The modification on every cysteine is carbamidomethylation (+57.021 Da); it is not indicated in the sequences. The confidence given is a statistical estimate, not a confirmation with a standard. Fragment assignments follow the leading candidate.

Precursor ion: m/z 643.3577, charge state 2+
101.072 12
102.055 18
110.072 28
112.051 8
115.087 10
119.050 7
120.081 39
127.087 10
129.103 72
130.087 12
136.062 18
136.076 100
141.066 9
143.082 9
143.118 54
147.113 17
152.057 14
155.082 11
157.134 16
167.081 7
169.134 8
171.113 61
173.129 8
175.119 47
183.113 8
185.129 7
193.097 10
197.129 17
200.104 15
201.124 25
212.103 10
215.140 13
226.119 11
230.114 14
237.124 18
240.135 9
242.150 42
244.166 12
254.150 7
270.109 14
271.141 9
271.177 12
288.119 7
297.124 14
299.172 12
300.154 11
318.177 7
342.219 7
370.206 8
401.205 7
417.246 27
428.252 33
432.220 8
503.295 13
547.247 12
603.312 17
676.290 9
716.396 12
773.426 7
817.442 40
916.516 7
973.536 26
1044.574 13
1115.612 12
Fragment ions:
m/z 175.12: y1 +R
m/z 417.25: y3 +IE
m/z 603.31: y5 +AD
m/z 716.40: y6 +L
m/z 817.44: y7 +T
m/z 916.52: y8 +V
m/z 973.54: y9 +G
m/z 1044.57: y10 +A
m/z 1115.61: y11 +A
m/z 171.11: b2 +AV
m/z 242.15: b3 +A
m/z 370.21: b5 +AG
m/z 143.12: a2
m/z 200.10: AAG internal
m/z 299.17: VAAG internal
m/z 300.15: LAD internal
m/z 401.21: TLAD internal
m/z 102.06: imm E
Best match: AVAAGVTLADIER - near certain, 99%
PTMs: none
Elemental formula: C55H96N16O19
Mass error: -2.3 ppm
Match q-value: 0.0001
Protein match: Histidine biosynthesis trifunctional protein (his-3, P07685)
Position in protein: 365-377
Precursor neutral mass: 1284.701 Da

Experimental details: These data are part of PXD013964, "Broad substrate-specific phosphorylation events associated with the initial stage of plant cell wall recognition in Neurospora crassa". This sample is of Neurospora crassa origin. Proteolysis was carried out with trypsin. The instrument was Q Exactive.